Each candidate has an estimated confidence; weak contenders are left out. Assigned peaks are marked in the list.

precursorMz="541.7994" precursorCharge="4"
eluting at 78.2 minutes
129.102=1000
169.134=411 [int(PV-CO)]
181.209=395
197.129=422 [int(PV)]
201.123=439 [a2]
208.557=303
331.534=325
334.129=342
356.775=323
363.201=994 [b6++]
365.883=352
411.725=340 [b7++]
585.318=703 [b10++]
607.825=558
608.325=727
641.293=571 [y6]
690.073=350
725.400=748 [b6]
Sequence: DLRKPDPVFTLKIGEEHVA, 60%
Observed mass: 2163.168 Da

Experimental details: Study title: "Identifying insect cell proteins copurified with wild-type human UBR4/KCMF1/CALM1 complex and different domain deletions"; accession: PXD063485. This sample is of Trichoplusia ni origin. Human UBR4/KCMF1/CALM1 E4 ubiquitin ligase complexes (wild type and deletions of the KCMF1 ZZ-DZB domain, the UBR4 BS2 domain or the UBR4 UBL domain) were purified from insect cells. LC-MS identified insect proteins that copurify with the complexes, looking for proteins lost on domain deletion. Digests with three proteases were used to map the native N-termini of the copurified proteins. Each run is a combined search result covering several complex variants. Conditions of this sample: strain: High Five cells; material: purified recombinant human UBR4/KCMF1/CALM1 complex with copurified insect proteins; extract: HisTrap affinity and size-exclusion purification. Proteolysis was carried out with Asp-N. Data were collected with HCD fragmentation on Orbitrap Exploris 480.